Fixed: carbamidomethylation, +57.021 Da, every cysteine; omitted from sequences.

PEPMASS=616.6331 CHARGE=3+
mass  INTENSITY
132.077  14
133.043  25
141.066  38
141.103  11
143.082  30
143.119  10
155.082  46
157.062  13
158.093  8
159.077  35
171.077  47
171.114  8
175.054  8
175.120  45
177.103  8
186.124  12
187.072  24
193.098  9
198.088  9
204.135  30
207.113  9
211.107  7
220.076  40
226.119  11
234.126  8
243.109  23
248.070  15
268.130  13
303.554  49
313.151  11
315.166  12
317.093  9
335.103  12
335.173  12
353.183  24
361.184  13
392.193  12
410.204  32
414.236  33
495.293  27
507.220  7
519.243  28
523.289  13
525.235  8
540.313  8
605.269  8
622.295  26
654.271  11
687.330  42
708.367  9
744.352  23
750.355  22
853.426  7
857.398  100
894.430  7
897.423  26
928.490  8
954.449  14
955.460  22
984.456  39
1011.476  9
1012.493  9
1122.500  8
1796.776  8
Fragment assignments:
mz,ion
159.08,a2
186.12,y2-18
187.07,b2
204.14,y2
226.12,internal-GPA
268.13,internal-GPP(ox)
313.15,internal-GPTG
315.17,y3-18
353.18,internal-PGPT
410.20,internal-PGPTG
519.24,y5
523.29,internal-PGPTGI
687.33,y7
744.35,y8
857.40,y9
894.43,b10
954.45,y10
1011.48,y11
1122.50,y12-17
Potential peptides:
1. GEPGPTGIQGPP(ox)GPAGEEGK 40%
2. other 60%

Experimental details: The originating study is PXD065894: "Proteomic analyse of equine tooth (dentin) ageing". The analysed material came from Equus caballus. Sample details: material: dentin. Digestion protease: trypsin. MS used: Q Exactive HF.